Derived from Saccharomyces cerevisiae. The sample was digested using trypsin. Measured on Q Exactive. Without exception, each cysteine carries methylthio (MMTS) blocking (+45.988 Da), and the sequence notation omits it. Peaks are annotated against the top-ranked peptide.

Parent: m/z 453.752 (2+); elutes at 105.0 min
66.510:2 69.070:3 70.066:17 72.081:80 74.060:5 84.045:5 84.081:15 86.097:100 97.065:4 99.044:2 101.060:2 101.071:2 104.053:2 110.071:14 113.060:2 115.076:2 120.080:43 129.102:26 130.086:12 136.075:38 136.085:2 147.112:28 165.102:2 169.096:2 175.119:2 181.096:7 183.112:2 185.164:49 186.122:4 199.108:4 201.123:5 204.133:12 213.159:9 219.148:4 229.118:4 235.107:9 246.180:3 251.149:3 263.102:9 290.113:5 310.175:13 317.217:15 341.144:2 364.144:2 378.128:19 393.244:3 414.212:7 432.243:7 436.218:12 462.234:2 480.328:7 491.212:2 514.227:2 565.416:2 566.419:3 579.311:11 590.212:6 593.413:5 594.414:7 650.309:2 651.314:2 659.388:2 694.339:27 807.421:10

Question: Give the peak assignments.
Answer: 86.097 immonium L/I; 72.081 immonium V; 185.164 a2; 120.080 immonium F; 147.112 y1; 694.339 y6; 129.102 y1-H2O; 378.128 internal DFD; 317.217 y3; 84.081 immonium K-NH3; 310.175 b3-H2O; 204.133 y2; 130.086 y1-NH3; 579.311 y5; 807.421 y7; 263.102 internal DF; 235.107 internal DF-CO; 213.159 b2; 432.243 y4; 201.123 internal LD-CO; 229.118 internal LD; 186.122 y2-H2O; 491.212 internal LDFD

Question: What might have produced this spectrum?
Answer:
* VLDFDLGK (confidence 99%)

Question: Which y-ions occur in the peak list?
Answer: y1, y2, y3, y4, y5, y6 and y7.

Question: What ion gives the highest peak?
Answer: That's immonium L/I at m/z 86.097, in other words the immonium ion of leucine or isoleucine.

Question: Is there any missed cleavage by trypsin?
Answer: Missed sites: 0.

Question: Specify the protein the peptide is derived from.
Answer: Mitochondrial distribution and morphology protein 12 (MDM12, Q92328), residues 42 to 49.